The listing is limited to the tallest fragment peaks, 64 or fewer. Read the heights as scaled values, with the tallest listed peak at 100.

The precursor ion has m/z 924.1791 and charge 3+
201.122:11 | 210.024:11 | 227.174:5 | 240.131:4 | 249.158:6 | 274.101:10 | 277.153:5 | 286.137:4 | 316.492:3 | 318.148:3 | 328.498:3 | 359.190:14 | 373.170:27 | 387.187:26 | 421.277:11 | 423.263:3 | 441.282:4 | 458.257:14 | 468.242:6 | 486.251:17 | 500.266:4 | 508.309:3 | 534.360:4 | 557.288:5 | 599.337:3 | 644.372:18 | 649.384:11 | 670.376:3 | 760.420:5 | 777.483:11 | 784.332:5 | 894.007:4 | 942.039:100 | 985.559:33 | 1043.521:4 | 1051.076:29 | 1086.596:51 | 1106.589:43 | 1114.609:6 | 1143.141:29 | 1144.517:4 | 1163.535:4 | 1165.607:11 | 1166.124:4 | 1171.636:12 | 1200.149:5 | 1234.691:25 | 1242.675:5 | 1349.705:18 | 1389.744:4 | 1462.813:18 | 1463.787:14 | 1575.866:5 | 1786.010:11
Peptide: VTGDIIAMSPPLIIDKPHIDQIVER (0.99)
Mods: none | Formula: C124H208N32O37S | Calculated mass: 2769.5099 Da | Precursor error: +2.0 ppm | Matched intensity: 75% | Backbone bonds with an ion: 14 of 24 | Protein: Probable pyridoxal-dependent aminotransferase (PA5313, Q9HTP1) | Taxon: Pseudomonas aeruginosa
Peak identities:
201.122:11 [b2+] | 210.024:11 [?] | 227.174:5 [int(II)] | 240.131:4 [b3-H2O+] | 249.158:6 [?] | 274.101:10 [int(TGD)] | 277.153:5 [?] | 286.137:4 [int(GDI)] | 316.492:3 [?] | 318.148:3 [?] | 328.498:3 [?] | 359.190:14 [?] | 373.170:27 [b4+] | 387.187:26 [int(TGDI)] | 421.277:11 [int(PPLI)] | 423.263:3 [?] | 441.282:4 [?] | 458.257:14 [a5+] | 468.242:6 [b5-H2O+] | 486.251:17 [b5+] | 500.266:4 [?] | 508.309:3 [?] | 534.360:4 [int(PPLII)] | 557.288:5 [?] | 599.337:3 [b6+] | 644.372:18 [y5+] | 649.384:11 [?] | 670.376:3 [b7+] | 760.420:5 [?] | 777.483:11 [?] | 784.332:5 [?] | 894.007:4 [?] | 942.039:100 [y16++] | 985.559:33 [y17++] | 1043.521:4 [?] | 1051.076:29 [y18++] | 1086.596:51 [y19++] | 1106.589:43 [y9+] | 1114.609:6 [?] | 1143.141:29 [y20++] | 1144.517:4 [?] | 1163.535:4 [?] | 1165.607:11 [?] | 1166.124:4 [?] | 1171.636:12 [?] | 1200.149:5 [?] | 1234.691:25 [y10+] | 1242.675:5 [?] | 1349.705:18 [y11+] | 1389.744:4 [?] | 1462.813:18 [y12+] | 1463.787:14 [?] | 1575.866:5 [y13+] | 1786.010:11 [y15+]

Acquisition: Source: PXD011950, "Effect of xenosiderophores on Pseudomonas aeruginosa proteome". The sample originates from Pseudomonas aeruginosa PAO1. The sample: strain: PAO1; material: cell lysate; medium: iron-starvation medium. Cleaved with trypsin. Measurements were performed with Q Exactive as the instrument.